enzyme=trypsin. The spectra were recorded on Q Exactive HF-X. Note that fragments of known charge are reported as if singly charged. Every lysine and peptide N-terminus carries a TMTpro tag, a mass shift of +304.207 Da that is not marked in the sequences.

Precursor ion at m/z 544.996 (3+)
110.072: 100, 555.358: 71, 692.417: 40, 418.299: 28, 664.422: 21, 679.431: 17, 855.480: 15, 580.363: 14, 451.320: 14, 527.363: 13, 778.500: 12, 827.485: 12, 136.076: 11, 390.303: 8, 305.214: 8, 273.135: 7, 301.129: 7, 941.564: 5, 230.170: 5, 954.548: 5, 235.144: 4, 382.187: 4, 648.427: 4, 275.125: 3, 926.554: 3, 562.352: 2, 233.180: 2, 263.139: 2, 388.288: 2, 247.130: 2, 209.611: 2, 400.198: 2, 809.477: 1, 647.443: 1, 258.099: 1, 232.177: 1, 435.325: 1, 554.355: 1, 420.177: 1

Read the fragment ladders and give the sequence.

The precursor is at m/z 544.996, its charge is 3+, and its neutral mass is 1631.966 Da.

y series from the C-terminal end, starting value H2O + H+ (19.018):
y1 451.320: +432.302 = K(+304.21)
y2 580.363: +129.043 = E
y3 679.431: +99.068 = V
y4 778.500: +99.069 = V
y5 941.564: +163.064 = Y
What remains between the final y ion and the whole peptide (MH+)? 691.41 = a gap, left open

For the b series, read from the N-terminus and start from a proton (1.007):
b1 418.299: +417.292 = L/I with the terminal +304.21
b2 555.358: +137.059 = H
b3 692.417: +137.059 = H
b4 855.480: +163.063 = Y
b5 954.548: +99.068 = V
From the final b ion to the whole peptide (MH+ minus water): 660.41 = a gap, left open

Calculated mass 1631.964 Da; matched peptide IHHYVVEK. Caveat: nothing in these steps tells L from I.

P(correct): 99%
Assigned peaks: 110.072: immonium H, 136.076: immonium Y, 235.144: internal YV-CO, 247.130: internal HH-CO, 263.139: internal YV, 273.135: internal HY-CO, 275.125: internal HH, 301.129: internal HY, 305.214: tag ion, 390.303: a1, 400.198: internal HYV, 418.299: b1, 451.320: y1, 527.363: a2, 555.358: b2, 562.352: y2-H2O, 580.363: y2, 664.422: a3, 679.431: y3, 692.417: b3, 778.500: y4, 827.485: a4, 855.480: b4, 926.554: a5, 941.564: y5, 954.548: b5